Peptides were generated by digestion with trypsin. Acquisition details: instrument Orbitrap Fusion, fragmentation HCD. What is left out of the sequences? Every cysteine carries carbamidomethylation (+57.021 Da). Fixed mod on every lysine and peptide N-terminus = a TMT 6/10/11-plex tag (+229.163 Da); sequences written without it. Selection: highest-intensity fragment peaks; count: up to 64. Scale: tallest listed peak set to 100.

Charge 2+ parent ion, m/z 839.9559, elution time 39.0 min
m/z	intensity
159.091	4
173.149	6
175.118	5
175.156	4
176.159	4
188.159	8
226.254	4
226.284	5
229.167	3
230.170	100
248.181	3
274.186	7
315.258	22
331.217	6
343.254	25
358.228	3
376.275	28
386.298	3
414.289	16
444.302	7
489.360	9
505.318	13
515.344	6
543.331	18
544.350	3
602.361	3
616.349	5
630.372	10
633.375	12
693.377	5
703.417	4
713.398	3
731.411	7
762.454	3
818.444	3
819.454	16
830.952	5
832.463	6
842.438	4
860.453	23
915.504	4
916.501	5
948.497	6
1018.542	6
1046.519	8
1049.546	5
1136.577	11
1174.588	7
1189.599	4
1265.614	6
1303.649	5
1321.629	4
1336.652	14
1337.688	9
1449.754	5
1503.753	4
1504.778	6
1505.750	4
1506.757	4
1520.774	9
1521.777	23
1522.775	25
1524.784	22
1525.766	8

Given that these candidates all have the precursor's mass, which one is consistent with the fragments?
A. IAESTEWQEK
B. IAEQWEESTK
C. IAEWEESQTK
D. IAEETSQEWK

IAESTEWQEK, labeled A. The b and y ion matches total 16 for A, 8 for B, 8 for C and 10 for D.

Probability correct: 99%
Peak identities: 376.28: y1 | 505.32: y2 | 633.38: y3 | 819.45: y4 | 948.50: y5 | 1049.55: y6 | 1136.58: y7 | 1265.61: y8 | 1336.65: y9 | 343.25: b1 | 414.29: b2 | 543.33: b3 | 630.37: b4 | 731.41: b5 | 860.45: b6 | 1174.59: b8 | 616.35: y3-NH3 | 713.40: b5-H2O | 842.44: b6-H2O | 315.26: a1 | 386.30: a2 | 515.34: a3 | 703.42: a5 | 832.46: a6 | 830.95: parent-H2O++ | 159.09: Imm-W | 230.17: cleaved tag